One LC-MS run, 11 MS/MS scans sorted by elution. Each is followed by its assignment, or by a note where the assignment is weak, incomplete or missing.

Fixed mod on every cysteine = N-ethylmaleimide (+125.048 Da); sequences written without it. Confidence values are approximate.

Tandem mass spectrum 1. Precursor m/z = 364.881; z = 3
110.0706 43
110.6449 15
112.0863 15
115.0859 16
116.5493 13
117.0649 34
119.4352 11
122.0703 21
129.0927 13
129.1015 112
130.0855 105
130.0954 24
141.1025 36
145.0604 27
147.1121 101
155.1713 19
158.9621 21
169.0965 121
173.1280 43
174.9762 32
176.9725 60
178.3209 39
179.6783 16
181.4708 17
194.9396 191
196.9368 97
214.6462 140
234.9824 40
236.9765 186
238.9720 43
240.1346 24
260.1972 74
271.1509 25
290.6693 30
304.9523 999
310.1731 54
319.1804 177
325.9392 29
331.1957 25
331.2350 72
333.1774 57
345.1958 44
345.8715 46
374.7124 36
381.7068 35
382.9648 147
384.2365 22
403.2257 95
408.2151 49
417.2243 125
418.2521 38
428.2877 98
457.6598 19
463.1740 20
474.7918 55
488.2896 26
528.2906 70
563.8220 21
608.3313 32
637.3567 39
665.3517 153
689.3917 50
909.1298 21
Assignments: 110.0706 is imm. H, 112.0863 is imm. R-17, 117.0649 is a(2), 129.1015 is y(1)-18, 130.0855 is y(1)-17, 145.0604 is b(2), 147.1121 is y(1), 214.6462 is y(4)(2+), 240.1346 is b(3)-18, 260.1972 is y(2), 331.2350 is y(3), 333.1774 is b(6)(2+), 345.8715 is y(9)(3+), 381.7068 is b(7)(2+), 384.2365 is int. INR, 408.2151 is b(8)-18(2+), 417.2243 is b(8)(2+), 418.2521 is y(7)(2+), 428.2877 is y(4), 474.7918 is y(8)(2+), 528.2906 is b(5), 637.3567 is a(6), 665.3517 is b(6)
Top candidate: GSINRHPALK - 90%
Intensity explained: 34%
Neutral mass: 1091.621 Da
Order taken from the database: N4-R5

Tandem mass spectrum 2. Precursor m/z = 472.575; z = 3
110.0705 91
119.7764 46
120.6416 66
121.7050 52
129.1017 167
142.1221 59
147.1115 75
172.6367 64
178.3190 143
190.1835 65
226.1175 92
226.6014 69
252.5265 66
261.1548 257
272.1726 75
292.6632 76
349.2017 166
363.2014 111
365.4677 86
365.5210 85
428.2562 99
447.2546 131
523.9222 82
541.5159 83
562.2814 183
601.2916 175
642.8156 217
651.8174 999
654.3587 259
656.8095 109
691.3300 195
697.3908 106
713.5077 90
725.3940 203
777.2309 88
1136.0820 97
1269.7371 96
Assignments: 129.1017 is y(1)-18, 147.1115 is y(1), 226.1175 is int. PGA, 363.2014 is b(9)(2+), 562.2814 is b(14)-17(2+), 654.3587 is b(8), 691.3300 is y(7), 725.3940 is b(9)
Top candidate: KVGGTGPGAGTGEAEK - 60%
Neutral mass: 1414.703 Da

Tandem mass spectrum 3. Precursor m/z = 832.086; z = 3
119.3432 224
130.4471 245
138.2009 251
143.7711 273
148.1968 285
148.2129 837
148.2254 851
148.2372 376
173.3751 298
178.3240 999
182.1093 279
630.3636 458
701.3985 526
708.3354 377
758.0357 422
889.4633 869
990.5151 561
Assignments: 630.3636 is y(8), 701.3985 is y(9), 889.4633 is y(11), 990.5151 is y(12)
Top candidate: LRAQQQASTGSTSTSTSTAAGGGGLAK - 60%
Neutral mass: 2493.236 Da

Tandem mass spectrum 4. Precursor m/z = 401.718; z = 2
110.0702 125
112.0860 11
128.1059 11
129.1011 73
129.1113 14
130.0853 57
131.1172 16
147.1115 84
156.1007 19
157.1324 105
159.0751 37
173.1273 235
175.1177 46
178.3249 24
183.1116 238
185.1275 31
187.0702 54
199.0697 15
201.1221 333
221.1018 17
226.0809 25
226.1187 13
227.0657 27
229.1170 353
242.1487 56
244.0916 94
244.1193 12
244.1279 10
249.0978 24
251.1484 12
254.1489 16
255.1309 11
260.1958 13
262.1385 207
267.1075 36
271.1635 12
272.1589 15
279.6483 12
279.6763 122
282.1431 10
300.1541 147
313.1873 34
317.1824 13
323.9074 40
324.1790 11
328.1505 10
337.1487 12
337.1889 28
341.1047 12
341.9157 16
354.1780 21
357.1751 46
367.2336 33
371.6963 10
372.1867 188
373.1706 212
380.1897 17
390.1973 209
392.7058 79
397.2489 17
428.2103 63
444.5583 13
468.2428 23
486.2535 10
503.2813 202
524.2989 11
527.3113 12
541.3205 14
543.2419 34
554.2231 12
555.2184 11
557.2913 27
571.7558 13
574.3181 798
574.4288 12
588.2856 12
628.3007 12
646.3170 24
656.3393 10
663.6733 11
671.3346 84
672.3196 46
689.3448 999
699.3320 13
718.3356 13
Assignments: 129.1011 is y(1)-18, 130.0853 is y(1)-17, 147.1115 is y(1), 157.1324 is int. AL-28, 159.0751 is int. DA-28, 185.1275 is int. AL, 187.0702 is int. DA, 201.1221 is a(2), 229.1170 is b(2), 242.1487 is int. LQ, 244.0916 is int. QD, 244.1279 is y(2)-18, 262.1385 is y(2), 272.1589 is a(3), 282.1431 is b(3)-18, 300.1541 is b(3), 313.1873 is int. ALQ, 357.1751 is int. LQD, 372.1867 is y(3)-18, 373.1706 is y(3)-17, 390.1973 is y(3), 428.2103 is int. DALQ, 486.2535 is y(4)-17, 503.2813 is y(4), 557.2913 is y(5)-17, 574.3181 is y(5), 671.3346 is y(6)-18, 672.3196 is y(6)-17, 689.3448 is y(6)
Top candidate: LDALQDK - 95%
Intensity explained: 73%
Neutral mass: 801.421 Da
Order taken from the database: none

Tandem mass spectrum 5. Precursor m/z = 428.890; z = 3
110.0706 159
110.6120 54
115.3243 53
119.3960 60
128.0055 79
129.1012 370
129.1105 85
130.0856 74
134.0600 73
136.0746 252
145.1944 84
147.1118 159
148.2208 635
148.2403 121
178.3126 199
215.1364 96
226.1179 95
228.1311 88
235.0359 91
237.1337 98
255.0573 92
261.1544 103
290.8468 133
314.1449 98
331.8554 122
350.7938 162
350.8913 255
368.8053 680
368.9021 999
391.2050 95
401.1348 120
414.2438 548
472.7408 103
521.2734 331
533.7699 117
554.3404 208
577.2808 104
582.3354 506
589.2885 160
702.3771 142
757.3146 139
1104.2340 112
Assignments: -
Top candidate: unidentified
Neutral mass: 1283.648 Da

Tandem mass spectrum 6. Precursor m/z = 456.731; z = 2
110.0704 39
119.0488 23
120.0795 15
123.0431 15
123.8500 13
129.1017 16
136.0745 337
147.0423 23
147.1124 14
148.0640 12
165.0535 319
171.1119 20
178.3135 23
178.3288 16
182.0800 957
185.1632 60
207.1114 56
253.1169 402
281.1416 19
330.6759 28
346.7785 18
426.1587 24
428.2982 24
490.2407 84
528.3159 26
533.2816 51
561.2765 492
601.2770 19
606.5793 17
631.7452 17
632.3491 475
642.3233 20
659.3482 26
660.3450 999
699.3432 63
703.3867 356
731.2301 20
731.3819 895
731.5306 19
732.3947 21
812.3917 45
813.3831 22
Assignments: -
Top candidate: no peptide assigned
Neutral mass: 911.447 Da

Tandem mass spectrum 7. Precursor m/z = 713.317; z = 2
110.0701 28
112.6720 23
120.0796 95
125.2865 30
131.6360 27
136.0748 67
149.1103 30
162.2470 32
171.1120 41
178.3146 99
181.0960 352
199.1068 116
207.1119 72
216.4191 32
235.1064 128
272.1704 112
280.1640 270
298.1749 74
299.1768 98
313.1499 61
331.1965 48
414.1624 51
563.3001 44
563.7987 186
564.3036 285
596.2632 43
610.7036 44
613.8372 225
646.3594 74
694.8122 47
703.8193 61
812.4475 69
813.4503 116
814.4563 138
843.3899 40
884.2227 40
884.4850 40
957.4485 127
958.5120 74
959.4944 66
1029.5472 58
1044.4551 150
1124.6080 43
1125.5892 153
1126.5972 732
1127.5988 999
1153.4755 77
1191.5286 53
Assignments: -
Top candidate: unassigned
Neutral mass: 1424.619 Da

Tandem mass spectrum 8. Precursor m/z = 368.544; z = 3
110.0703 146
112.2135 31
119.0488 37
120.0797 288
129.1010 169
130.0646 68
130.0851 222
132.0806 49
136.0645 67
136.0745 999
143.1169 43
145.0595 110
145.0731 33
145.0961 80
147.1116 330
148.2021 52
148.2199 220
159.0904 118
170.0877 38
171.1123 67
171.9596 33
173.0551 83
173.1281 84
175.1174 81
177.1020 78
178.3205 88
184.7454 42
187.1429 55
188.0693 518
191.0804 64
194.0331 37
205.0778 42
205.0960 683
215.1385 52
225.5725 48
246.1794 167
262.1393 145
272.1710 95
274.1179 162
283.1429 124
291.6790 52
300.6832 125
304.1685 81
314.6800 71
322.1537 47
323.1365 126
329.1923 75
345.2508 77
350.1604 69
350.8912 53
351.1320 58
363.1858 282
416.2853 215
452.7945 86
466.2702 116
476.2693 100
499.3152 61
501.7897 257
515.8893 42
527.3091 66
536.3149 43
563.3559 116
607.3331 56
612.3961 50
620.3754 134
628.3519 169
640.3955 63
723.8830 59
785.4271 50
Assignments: 129.1010 is y(1)-18, 130.0851 is y(1)-17, 145.0961 is a(2), 147.1116 is y(1), 159.0904 is imm. W, 262.1393 is y(2), 314.6800 is b(5)(2+), 329.1923 is b(3), 363.1858 is y(3), 466.2702 is y(7)(2+), 476.2693 is y(4), 501.7897 is y(8)(2+), 527.3091 is int. ARLW, 628.3519 is b(5)
Top candidate: TARLWITDK - 98%
Intensity explained: 25%
Neutral mass: 1102.610 Da
Order taken from the database: L4-W5

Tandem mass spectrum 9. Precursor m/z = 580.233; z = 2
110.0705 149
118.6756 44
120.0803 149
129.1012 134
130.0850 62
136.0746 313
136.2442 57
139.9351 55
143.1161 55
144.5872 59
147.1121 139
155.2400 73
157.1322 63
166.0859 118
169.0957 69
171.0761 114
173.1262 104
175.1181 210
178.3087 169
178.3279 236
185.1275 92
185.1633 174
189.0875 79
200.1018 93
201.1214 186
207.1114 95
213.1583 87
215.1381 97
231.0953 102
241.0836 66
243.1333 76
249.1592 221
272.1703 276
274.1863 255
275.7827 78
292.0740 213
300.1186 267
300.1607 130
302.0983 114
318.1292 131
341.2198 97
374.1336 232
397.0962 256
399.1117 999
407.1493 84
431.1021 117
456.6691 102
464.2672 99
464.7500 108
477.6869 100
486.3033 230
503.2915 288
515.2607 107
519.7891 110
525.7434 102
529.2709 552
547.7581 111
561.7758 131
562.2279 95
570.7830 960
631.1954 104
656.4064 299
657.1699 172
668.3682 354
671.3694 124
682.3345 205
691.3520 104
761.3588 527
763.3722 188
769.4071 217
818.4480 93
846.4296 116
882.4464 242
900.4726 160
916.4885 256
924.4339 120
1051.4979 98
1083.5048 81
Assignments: -
Top candidate: no confident match
Neutral mass: 1158.451 Da

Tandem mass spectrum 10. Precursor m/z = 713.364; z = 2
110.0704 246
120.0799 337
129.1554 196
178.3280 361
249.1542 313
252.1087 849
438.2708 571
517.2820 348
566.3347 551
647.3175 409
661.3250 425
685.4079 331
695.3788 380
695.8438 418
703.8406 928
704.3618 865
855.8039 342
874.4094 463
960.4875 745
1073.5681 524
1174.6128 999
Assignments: 110.0704 is imm. H, 252.1087 is b(2), 704.3618 is precursor-18(2+), 960.4875 is y(8), 1073.5681 is y(9), 1174.6128 is y(10)
Top candidate: NHTLWQEALASR - 80%
Neutral mass: 1424.713 Da

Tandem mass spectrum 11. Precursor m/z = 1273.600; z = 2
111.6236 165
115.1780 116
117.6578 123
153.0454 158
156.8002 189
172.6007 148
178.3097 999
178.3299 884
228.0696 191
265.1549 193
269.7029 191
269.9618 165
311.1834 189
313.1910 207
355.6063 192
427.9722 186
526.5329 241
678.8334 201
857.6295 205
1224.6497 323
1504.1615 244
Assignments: -
Top candidate: unassigned
Neutral mass: 2545.185 Da

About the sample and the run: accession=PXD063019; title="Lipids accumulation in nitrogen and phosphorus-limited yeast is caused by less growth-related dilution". The study covers Yarrowia lipolytica and Rhodotorula toruloides. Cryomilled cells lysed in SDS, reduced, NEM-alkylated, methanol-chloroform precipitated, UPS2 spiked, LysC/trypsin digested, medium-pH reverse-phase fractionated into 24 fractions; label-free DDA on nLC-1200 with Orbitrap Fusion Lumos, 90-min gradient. Protease for the digest: trypsin. Fragmentation: HCD.